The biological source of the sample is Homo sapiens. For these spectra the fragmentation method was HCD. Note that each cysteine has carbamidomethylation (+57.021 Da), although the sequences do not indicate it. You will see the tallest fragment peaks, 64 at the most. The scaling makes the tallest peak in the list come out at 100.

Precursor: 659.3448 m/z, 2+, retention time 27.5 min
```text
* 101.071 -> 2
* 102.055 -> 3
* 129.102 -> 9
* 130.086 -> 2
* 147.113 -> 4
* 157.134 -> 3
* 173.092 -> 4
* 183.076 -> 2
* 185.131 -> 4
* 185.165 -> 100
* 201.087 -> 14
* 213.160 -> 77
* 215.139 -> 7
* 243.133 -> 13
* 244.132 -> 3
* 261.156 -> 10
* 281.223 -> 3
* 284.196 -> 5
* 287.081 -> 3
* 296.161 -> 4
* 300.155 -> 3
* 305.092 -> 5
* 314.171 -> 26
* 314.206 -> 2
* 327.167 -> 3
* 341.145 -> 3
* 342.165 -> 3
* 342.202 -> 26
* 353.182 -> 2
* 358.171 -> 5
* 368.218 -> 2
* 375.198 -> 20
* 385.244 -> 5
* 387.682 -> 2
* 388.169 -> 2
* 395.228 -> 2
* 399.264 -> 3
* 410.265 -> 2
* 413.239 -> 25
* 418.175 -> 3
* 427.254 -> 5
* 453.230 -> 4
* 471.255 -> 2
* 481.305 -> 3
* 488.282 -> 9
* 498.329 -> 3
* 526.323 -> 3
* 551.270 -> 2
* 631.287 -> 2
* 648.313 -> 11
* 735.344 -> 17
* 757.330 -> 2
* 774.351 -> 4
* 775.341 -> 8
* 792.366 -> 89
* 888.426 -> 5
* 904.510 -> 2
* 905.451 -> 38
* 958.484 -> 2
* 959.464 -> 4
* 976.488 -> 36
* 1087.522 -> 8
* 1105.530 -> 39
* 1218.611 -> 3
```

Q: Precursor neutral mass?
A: 1316.675 Da, obtained as 2 × (m/z − 1.00728).

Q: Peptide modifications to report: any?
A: The answer is no.

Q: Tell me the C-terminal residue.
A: Lysine (K).

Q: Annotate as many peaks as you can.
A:
- immonium E, 102.055
- y(1)-H2O, 129.102
- y(1)-NH3, 130.086
- y(1), 147.113
- int(EA-CO), 173.092
- int(EA-H2O), 183.076
- a(2), 185.165
- int(EA), 201.087
- b(2), 213.160
- int(LE-CO), 215.139
- int(LE), 243.133
- y(2)-NH3, 244.132
- y(2), 261.156
- int(GSC-H2O), 287.081
- int(LEA-H2O), 296.161
- int(GSC), 305.092
- int(LEA), 314.171
- a(3), 314.206
- b(3), 342.202
- y(3)-NH3, 358.171
- y(3), 375.198
- a(4), 385.244
- y(7)-H2O++, 387.682
- b(4)-H2O, 395.228
- b(4), 413.239
- int(LGSC), 418.175
- int(LEAL), 427.254
- y(8)++, 453.230
- y(4)-NH3, 471.255
- y(4), 488.282
- a(5), 498.329
- b(5), 526.323
- y(5)-NH3, 631.287
- y(5), 648.313
- y(6), 735.344
- y(7)-H2O, 774.351
- y(7)-NH3, 775.341
- y(7), 792.366
- y(8)-NH3, 888.426
- y(8), 905.451
- y(9)-H2O, 958.484
- y(9)-NH3, 959.464
- y(9), 976.488
- y(10)-H2O, 1087.522
- y(10), 1105.530
- y(11), 1218.611

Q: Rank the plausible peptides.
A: VLEALGSCLNNK
Confidence: firm, 99%